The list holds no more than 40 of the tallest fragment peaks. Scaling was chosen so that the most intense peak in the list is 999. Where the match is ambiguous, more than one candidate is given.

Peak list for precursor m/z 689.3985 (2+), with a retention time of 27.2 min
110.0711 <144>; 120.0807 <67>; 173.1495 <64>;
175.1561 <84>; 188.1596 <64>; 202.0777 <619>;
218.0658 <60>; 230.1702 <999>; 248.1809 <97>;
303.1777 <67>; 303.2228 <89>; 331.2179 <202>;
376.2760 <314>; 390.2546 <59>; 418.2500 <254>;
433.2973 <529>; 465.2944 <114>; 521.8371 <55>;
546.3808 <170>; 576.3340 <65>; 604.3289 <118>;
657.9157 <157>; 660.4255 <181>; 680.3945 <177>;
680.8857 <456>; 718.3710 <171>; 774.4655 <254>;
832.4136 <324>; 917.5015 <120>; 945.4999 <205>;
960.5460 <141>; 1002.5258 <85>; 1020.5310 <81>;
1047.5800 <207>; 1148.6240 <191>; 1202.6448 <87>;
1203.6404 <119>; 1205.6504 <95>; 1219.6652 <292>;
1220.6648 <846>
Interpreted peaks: 230.1702 = intact tag, 303.2228 = a1, 331.2179 = b1, 376.2760 = y1, 390.2546 = a2, 418.2500 = b2, 433.2973 = y2, 546.3808 = y3, 576.3340 = a3, 604.3289 = b3, 660.4255 = y4, 680.3945 = precursor-H2O++, 680.8857 = precursor-NH3++, 718.3710 = b4, 774.4655 = y5, 832.4136 = b5, 917.5015 = a6, 945.4999 = b6, 960.5460 = y6, 1002.5258 = b7, 1047.5800 = y7
Best hit: (tmt)-TSWNNIGK(tmt)
Certainty: 99%
Chemical formula: C56[13C]8H102N14[15N]2O17; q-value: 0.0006; Order taken from the database: none

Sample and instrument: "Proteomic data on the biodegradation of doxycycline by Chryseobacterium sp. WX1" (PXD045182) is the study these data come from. Biological source: Chryseobacterium sp. P567. Peptides were generated by digestion with trypsin. The peptide ions were fragmented by HCD; the mass spectrometer was Orbitrap Exploris 480.